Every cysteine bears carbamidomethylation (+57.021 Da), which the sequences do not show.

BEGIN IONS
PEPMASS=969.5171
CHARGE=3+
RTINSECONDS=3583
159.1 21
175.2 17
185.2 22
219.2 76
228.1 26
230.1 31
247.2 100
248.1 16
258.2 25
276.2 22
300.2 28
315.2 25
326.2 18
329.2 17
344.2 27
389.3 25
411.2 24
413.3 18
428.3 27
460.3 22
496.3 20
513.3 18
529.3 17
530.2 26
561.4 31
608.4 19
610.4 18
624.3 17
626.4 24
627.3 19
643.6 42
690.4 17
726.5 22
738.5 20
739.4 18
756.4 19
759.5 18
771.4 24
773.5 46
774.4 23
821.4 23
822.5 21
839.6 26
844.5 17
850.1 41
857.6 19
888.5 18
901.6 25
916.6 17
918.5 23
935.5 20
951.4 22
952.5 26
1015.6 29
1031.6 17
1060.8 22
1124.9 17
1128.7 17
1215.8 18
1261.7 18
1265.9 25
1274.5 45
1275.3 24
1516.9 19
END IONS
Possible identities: {"FVLPTTKFDLDIDDASLNKGQQALEK": "very strong"}
Calculated monoisotopic mass: 2905.5073 Da | Share of listed intensity explained: 40% | Bond coverage: 13 of 25 | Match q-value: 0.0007
Fragment annotation:
219.2 a2+
247.2 b2+
258.2 y2-H2O+
276.2 y2+
389.3 y3+
460.3 y4+
608.4 y11++
756.4 y7-NH3+
773.5 y7+
774.4 y7+ M+1
850.1 y23+++
901.6 y8+
916.6 b8-H2O+
1015.6 y9+
1031.6 b9-H2O+
1060.8 y19++
1124.9 y20++
1128.7 y10+
1215.8 y11+
1274.5 y23++
1516.9 y14+

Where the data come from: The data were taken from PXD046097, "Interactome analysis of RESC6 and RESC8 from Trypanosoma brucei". This one is from Trypanosoma brucei. Sample details: strain: procyclic form 29-13; material: mitochondrial extract; extract: streptavidin pulldown of biotinylated proteins; genotype: parental (no TurboID). Peptides were produced with trypsin as the protease. Acquisition details: instrument Orbitrap Fusion Lumos, fragmentation HCD. The fragment scans are low resolution (about ±0.5 m/z).